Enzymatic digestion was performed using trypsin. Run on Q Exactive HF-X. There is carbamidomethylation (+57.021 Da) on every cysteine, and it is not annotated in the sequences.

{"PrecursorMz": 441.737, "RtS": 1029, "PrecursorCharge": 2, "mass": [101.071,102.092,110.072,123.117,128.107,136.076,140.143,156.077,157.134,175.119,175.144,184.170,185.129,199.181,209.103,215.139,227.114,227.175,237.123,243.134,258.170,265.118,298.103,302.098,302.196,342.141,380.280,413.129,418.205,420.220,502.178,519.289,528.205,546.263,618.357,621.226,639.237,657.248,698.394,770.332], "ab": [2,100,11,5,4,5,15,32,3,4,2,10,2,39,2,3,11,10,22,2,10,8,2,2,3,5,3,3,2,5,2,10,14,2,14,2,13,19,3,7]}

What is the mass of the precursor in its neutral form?
881.459 Da; that is (m/z − 1.00728) times 2.

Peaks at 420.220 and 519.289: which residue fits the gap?
The residue matching the gap of 99.069 is valine (V), residue mass 99.068.

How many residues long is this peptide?
Number of residues: 8.

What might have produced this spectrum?
#1 TYVVSGTR (confident)

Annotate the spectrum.
136.076 Imm-Y; 175.119 y1; 237.123 a2; 265.118 b2; 420.220 y4; 519.289 y5; 618.357 y6

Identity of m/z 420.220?
m/z 420.220 is y4: the last 4 residues (SGTR), charge 1+.